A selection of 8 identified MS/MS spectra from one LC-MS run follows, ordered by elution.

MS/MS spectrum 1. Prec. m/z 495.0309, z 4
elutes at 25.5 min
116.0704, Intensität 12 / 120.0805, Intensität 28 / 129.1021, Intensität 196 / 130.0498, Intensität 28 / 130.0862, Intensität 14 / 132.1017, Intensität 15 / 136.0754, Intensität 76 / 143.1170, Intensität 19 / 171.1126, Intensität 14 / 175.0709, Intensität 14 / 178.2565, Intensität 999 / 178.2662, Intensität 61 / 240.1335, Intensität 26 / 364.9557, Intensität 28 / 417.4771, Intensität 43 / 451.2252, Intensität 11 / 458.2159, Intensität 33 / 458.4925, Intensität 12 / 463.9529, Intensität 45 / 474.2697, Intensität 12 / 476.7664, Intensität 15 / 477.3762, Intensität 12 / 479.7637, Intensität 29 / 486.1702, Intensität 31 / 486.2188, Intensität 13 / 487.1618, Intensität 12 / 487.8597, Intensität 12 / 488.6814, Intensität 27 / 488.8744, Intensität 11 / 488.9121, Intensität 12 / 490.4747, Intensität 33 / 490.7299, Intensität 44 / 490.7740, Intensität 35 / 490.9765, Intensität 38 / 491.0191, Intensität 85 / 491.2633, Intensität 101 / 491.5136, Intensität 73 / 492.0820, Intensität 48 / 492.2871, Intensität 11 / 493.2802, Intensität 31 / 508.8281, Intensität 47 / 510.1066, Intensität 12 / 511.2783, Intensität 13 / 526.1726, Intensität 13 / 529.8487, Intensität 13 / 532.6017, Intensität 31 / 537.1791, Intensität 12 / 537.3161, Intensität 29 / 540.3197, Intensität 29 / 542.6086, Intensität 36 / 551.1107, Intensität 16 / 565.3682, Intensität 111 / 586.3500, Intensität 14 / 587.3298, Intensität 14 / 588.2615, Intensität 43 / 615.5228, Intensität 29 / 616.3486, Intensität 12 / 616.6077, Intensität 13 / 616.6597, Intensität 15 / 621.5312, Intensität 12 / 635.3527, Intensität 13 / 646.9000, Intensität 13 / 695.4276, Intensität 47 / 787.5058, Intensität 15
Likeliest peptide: DSEKQPYITKAAKLKEK
Confidence: probable
Formula: C88H149N23O28 | Cleavages seen: 5 of 16 | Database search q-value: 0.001 | Protein match: High mobility group protein B3 (HMGB3, O15347) | Position in protein: 136-152 | Precursor neutral mass: 1976.094 Da
Interpreted peaks: y(1)-H2O (129.1021), y(1)-NH3 (130.0862), imm Y (136.0754), a(2) (175.0709), y(12)+++ (463.9529), p-NH3++++ (490.7740), y(9)++ (508.8281), y(10)++ (565.3682), b(5) (588.2615), y(11)++ (646.9000), y(12)++ (695.4276), y(7) (787.5058)

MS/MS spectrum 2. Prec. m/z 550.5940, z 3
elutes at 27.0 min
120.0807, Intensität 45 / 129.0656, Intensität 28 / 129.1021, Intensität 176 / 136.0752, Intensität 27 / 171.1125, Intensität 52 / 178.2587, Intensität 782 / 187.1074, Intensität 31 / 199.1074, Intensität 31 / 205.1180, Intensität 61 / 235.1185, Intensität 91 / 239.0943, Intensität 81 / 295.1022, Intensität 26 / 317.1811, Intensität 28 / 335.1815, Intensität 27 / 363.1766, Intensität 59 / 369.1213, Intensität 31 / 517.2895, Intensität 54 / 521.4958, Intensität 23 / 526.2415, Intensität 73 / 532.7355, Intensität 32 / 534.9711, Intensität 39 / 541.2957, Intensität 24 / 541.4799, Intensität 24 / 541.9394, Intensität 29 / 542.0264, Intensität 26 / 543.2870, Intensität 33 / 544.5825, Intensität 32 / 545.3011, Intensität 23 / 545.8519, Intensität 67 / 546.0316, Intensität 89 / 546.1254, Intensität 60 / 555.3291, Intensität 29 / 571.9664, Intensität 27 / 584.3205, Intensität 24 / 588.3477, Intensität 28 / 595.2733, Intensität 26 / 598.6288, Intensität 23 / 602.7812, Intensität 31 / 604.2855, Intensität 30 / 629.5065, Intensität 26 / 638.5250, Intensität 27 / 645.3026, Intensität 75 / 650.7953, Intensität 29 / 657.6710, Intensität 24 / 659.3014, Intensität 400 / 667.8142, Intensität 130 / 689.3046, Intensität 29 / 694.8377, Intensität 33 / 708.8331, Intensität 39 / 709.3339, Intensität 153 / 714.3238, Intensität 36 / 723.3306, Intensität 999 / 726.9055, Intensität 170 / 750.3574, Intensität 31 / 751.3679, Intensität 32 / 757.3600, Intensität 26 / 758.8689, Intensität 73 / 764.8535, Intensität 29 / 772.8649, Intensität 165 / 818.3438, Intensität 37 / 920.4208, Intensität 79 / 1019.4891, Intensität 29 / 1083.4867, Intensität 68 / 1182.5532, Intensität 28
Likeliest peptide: GAPHYYEQTRGGQVS
Confidence: confident
Formula: C71H104N22O24 | Cleavages seen: 8 of 14 | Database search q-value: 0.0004 | Precursor neutral mass: 1648.760 Da
Interpreted peaks: b(2) (129.0656), imm Y (136.0752), y(2)-H2O (187.1074), y(2) (205.1180), a(4) (335.1815), b(4) (363.1766), b(5) (526.2415), b(12)++ (659.3014), b(6) (689.3046), b(13)-H2O++ (714.3238), b(13)++ (723.3306), b(14)++ (772.8649), b(7) (818.3438)

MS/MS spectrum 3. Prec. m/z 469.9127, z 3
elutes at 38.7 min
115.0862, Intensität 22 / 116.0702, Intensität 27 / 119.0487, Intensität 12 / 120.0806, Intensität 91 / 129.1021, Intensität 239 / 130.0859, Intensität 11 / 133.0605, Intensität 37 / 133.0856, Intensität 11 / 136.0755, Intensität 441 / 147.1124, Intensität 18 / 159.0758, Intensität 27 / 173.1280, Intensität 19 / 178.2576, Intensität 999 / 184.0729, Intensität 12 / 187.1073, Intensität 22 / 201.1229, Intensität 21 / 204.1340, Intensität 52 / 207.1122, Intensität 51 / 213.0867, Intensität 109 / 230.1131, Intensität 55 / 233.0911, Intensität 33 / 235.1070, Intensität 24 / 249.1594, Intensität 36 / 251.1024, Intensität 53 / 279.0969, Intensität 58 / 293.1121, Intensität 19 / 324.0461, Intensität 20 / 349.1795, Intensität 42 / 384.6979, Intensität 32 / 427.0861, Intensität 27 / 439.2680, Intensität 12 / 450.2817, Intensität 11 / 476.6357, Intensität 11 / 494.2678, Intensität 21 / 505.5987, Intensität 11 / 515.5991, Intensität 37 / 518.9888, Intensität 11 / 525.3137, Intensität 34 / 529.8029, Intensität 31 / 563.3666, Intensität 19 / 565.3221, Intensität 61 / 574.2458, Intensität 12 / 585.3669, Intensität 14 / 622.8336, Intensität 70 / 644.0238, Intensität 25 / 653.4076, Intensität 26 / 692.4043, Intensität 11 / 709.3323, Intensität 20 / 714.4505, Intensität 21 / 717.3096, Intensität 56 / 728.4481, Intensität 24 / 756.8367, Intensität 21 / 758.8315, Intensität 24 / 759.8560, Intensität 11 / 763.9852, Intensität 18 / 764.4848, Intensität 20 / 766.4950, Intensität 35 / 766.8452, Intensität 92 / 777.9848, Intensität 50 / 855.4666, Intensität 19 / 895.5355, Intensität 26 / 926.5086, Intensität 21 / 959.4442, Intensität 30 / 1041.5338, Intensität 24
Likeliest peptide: YDAYELKHALKG
Confidence: confident
Formula: C65H98N16O19 | Cleavages seen: 8 of 11 | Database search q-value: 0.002 | Protein match: Annexin A5 (ANXA5, P08758) | Position in protein: 91-102 | Precursor neutral mass: 1406.716 Da
Interpreted peaks: imm Y (136.0755), y(2)-NH3 (187.1073), y(2) (204.1340), a(2) (251.1024), b(2) (279.0969), y(8)-H2O++ (439.2680), int(LKHA) (450.2817), y(5) (525.3137), y(9)++ (529.8029), y(10)++ (565.3221), y(11)++ (622.8336), y(6) (653.4076), y(7) (766.4950), y(8) (895.5355)

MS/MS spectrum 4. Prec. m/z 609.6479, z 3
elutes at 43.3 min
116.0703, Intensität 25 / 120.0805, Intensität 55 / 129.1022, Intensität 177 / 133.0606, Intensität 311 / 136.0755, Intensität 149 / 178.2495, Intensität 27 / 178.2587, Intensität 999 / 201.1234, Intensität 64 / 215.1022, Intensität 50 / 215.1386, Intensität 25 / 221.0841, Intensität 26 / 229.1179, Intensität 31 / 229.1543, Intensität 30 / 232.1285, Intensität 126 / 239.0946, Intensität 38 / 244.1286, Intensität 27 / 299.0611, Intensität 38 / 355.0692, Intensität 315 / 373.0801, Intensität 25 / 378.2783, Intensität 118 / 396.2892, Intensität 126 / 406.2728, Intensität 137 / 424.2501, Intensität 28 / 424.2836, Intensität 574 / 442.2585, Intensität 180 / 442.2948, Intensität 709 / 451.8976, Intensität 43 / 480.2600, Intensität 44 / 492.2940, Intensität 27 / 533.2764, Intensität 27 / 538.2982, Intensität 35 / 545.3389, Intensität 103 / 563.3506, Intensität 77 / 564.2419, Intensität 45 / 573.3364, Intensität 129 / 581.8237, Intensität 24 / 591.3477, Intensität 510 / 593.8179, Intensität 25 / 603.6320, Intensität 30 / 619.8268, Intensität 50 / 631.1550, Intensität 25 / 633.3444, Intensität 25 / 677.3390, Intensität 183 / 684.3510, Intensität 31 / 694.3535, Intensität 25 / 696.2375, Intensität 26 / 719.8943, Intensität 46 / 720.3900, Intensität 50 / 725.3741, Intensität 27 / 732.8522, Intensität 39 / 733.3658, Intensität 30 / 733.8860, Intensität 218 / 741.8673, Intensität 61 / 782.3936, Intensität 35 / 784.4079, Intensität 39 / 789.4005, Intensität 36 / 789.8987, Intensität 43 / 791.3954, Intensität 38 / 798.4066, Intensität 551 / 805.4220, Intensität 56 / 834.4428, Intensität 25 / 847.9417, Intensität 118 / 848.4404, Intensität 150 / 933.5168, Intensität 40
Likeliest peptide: RDYELKKAAYDIEVN
Confidence: confident
Formula: C81H127N21O27 | Cleavages seen: 9 of 14 | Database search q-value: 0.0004 | Protein match: Flotillin-1 (FLOT1, O75955) | Position in protein: 214-228 | Precursor neutral mass: 1825.922 Da
Interpreted peaks: y(1) (133.0606), imm Y (136.0755), y(2)-NH3 (215.1022), y(2) (232.1285), b(9)++ (538.2982), b(4) (564.2419), b(10)++ (619.8268), b(11)++ (677.3390), b(12)-NH3++ (725.3741), b(12)++ (733.8860), b(13)-H2O++ (789.4005), b(13)-NH3++ (789.8987), b(13)++ (798.4066), b(6) (805.4220), b(14)++ (847.9417), b(14)++ iso1 (848.4404), b(7) (933.5168)

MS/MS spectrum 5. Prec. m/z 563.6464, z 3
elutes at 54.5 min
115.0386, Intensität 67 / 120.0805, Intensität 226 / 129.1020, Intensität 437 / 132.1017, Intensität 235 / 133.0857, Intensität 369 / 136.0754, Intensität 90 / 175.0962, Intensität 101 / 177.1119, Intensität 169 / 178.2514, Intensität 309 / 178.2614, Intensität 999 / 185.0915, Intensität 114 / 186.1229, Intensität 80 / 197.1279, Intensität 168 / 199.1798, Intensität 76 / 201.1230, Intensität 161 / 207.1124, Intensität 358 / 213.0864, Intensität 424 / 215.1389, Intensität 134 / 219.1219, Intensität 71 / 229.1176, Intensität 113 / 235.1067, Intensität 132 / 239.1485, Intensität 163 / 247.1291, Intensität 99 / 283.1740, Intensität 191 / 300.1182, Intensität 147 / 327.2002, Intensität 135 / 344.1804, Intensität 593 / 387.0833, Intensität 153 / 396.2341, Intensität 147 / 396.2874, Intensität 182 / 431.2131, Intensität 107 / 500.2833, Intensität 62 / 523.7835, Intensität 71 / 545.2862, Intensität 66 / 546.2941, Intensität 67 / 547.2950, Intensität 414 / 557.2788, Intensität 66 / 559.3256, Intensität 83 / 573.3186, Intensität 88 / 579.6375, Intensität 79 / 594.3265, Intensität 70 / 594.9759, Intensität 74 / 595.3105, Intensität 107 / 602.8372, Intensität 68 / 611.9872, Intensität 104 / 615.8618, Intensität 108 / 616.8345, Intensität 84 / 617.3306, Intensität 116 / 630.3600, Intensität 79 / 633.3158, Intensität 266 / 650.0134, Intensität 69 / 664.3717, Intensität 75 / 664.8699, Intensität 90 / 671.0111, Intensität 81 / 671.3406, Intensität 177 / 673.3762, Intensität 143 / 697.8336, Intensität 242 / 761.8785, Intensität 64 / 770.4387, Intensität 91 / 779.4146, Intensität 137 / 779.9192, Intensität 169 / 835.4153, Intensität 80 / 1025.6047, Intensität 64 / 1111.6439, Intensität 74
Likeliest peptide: SFGKQGEKAVLLSPDL
Confidence: probable
Formula: C76H125N19O24 | Cleavages seen: 6 of 15 | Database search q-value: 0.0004 | Protein match: MAM domain-containing protein 2 (MAMDC2, Q7Z304) | Position in protein: 58-73 | Precursor neutral mass: 1687.917 Da
Interpreted peaks: imm F (120.0805), y(1) (132.1017), a(2) (207.1124), y(2)-H2O (229.1176), b(2) (235.1067), y(2) (247.1291), int(SPD) (300.1182), y(3) (344.1804), y(4) (431.2131), b(11)++ (573.3186), b(13)-H2O++ (664.3717), b(13)-H2O++ iso1 (664.8699), b(13)++ (673.3762), b(15)++ (779.4146), b(15)++ iso1 (779.9192)

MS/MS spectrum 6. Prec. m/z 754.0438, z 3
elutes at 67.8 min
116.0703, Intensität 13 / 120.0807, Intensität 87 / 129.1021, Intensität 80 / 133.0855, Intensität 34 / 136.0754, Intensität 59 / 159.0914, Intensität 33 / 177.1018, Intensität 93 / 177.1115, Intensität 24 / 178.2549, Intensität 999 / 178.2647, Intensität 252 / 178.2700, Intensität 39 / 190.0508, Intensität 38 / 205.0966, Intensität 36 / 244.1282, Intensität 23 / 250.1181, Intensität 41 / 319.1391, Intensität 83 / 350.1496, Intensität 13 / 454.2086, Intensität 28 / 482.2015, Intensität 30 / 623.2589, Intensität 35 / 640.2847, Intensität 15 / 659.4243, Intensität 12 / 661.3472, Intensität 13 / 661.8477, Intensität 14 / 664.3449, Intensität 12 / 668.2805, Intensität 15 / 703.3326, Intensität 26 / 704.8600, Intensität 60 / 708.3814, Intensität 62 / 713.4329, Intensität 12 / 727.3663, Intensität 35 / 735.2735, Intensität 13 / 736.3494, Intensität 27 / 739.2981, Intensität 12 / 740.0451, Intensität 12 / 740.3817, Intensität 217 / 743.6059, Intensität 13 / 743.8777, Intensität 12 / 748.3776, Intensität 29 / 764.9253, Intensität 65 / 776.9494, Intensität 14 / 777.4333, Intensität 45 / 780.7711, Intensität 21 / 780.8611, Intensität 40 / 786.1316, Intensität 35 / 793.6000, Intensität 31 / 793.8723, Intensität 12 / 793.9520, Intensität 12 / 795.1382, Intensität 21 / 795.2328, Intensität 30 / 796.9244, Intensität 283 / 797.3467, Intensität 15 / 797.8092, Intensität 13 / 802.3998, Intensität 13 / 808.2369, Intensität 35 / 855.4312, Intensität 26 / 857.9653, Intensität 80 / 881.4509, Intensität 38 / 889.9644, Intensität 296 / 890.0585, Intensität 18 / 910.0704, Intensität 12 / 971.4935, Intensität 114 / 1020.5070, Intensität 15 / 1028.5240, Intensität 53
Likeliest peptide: GFNYWIASSRSVDLQTRIM(ox)
Confidence: confident
Formula: C100H154N28O30S | Cleavages seen: 9 of 18 | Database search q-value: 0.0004 | Protein match: Golgi membrane protein 1 (GOLM1, Q8NBJ4) | Position in protein: 29-47 | Precursor neutral mass: 2259.110 Da
Interpreted peaks: imm F (120.0807), imm Y (136.0754), imm W (159.0914), a(2) (177.1018), b(2) (205.0966), b(3) (319.1391), int(YW) (350.1496), a(4) (454.2086), b(4) (482.2015), a(5) (640.2847), y(11)++ (661.3472), y(11)++ iso1 (661.8477), y(5) (664.3449), b(5) (668.2805), y(12)++ (704.8600), y(13)-CH4SO++ (708.3814), y(6)-CH4SO (713.4329), y(13)++ (740.3817), y(14)-CH4SO++ (764.9253), y(6) (777.4333), y(14)++ (796.9244), y(15)-CH4SO++ (857.9653), y(15)-NH3++ (881.4509), y(15)++ (889.9644), y(16)++ (971.4935), y(17)++ (1028.5240)

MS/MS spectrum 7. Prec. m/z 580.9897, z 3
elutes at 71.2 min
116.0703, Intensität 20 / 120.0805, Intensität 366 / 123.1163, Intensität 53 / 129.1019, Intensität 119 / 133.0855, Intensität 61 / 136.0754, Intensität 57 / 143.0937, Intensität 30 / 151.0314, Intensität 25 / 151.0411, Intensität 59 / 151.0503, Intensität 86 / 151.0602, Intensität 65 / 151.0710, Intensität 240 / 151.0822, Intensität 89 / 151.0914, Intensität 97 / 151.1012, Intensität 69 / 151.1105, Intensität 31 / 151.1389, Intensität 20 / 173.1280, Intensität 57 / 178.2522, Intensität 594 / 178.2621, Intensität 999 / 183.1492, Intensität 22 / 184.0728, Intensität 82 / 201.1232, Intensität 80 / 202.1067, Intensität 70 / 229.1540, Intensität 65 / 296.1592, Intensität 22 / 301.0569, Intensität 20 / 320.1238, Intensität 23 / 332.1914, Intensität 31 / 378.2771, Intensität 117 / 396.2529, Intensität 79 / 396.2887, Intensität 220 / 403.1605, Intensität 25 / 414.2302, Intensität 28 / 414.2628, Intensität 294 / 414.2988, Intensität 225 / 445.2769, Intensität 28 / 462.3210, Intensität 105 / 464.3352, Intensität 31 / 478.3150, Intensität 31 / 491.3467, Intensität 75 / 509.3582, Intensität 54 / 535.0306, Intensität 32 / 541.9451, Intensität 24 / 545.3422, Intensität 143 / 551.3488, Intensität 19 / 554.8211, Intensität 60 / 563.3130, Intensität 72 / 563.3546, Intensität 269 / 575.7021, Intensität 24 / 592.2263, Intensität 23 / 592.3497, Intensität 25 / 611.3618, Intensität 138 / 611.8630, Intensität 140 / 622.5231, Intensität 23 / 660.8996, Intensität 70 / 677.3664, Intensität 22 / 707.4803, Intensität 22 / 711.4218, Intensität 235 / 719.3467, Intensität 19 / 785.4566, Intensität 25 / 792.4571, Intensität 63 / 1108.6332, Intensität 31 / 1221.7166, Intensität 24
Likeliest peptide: DGFTVLSTKSLFLGQK
Confidence: confident
Formula: C80H129N19O24 | Cleavages seen: 8 of 15 | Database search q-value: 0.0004 | Protein match: Core histone macro-H2A.1 (MACROH2A1, O75367) | Position in protein: 181-196 | Precursor neutral mass: 1739.947 Da
Interpreted peaks: imm F (120.0805), y(1)-H2O (129.1019), b(3) (320.1238), y(3) (332.1914), b(4)-H2O (403.1605), y(4) (445.2769), y(10)++ (554.8211), y(5) (592.3497), y(11)++ (611.3618), y(11)++ iso1 (611.8630), y(12)++ (660.8996), y(13)++ (711.4218), y(7) (792.4571), y(10) (1108.6332), y(11) (1221.7166)

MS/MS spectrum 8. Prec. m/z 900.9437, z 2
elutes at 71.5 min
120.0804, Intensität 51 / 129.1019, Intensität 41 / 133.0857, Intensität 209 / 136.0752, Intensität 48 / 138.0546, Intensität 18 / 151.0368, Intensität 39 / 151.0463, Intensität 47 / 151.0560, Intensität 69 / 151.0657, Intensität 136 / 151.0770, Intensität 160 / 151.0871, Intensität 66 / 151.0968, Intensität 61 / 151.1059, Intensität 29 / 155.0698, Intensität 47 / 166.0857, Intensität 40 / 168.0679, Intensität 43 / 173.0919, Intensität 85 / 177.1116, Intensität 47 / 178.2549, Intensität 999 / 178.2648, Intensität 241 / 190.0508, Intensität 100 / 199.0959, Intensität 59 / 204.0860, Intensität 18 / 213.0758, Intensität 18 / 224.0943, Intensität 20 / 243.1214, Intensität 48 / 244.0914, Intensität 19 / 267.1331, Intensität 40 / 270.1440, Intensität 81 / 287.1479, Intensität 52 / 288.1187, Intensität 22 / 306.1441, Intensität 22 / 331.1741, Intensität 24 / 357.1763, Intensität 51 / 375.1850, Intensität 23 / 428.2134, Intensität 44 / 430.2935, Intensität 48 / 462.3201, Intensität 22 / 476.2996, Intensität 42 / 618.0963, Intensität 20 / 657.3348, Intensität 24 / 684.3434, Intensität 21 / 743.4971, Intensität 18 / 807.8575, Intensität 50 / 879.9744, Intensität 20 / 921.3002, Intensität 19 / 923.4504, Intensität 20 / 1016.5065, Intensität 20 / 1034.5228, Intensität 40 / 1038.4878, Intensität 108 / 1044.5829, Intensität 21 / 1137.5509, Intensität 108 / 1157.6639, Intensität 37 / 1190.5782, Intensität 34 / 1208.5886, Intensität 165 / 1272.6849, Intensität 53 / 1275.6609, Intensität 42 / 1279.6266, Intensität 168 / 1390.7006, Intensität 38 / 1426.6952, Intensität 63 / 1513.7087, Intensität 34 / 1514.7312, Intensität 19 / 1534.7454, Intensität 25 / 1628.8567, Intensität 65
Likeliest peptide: SSLSFAAVDRLQDSGTF
Confidence: confident
Formula: C78H121N21O28 | Cleavages seen: 12 of 16 | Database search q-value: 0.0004 | Protein match: Inactive tyrosine-protein kinase 7 (PTK7, Q13308) | Position in protein: 83-99 | Precursor neutral mass: 1799.873 Da
Interpreted peaks: imm F (120.0804), y(1) (166.0857), y(2) (267.1331), b(3)-H2O (270.1440), y(3)-H2O (306.1441), b(4)-H2O (357.1763), b(4) (375.1850), y(8) (923.4504), b(10)-H2O (1016.5065), b(10) (1034.5228), y(9) (1038.4878), y(10) (1137.5509), y(11)-H2O (1190.5782), y(11) (1208.5886), b(12) (1275.6609), y(12) (1279.6266), b(13) (1390.7006), y(13) (1426.6952), y(14) (1513.7087), b(15) (1534.7454)

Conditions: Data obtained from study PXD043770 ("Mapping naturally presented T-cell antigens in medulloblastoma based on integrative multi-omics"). Species: Homo sapiens. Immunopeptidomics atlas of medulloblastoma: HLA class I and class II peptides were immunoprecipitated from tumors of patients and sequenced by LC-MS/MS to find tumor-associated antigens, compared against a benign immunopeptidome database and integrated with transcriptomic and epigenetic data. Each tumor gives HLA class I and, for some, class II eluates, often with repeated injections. Conditions of this sample: material: brain tumor tissue; clinical group: medulloblastoma; extract: HLA class II immunoprecipitation (Tü39 and L243). Peptides analyzed as is, no protease digest. Peptides were fragmented with HCD and the spectra were recorded on Orbitrap Fusion Lumos.